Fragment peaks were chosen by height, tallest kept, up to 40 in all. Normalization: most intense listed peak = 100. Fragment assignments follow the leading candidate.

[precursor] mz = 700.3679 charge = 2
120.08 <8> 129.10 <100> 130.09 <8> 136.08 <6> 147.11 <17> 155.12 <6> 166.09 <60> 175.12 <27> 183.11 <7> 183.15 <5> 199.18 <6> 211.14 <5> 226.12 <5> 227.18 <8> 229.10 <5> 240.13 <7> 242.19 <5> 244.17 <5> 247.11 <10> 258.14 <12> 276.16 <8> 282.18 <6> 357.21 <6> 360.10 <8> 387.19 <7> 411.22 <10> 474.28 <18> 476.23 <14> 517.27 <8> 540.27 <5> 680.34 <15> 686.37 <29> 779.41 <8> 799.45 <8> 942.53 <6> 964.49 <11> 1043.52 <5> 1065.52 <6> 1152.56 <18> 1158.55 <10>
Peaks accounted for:
129.10	y1-H2O
130.09	y1-NH3
147.11	y1
242.19	b2
258.14	y2-H2O
276.16	y2
282.18	internal-PLA
357.21	b3
360.10	internal-DED
387.19	y3-H2O
411.22	internal-PLAE
476.23	y4
540.27	internal-PLAEE
686.37	y6
799.45	y7
1043.52	y9
1158.55	y10
Rank 1: IKDEDLPLAEEK, probability 99%
Elemental formula: C61H102N14O23 | Calculated monoisotopic mass: 1398.7242 Da | Precursor error: -2.1 ppm | Matched intensity: 50% | Cleavages seen: 7 of 11 | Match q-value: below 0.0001 | From protein: Coproporphyrinogen-III oxidase (hemN, B4EZI7) | Organism: Proteus mirabilis | Neutral mass: 1398.721 Da

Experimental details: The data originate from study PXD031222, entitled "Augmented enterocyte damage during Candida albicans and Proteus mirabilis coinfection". Species listed for the study: Candida albicans and Proteus mirabilis HI4320. Recorded for this sample: strain: HI4320; medium: KBM cell culture medium; treatment: none (unconditioned medium); time: 5 h. Proteolysis was carried out with trypsin. Data acquired on Q Exactive HF.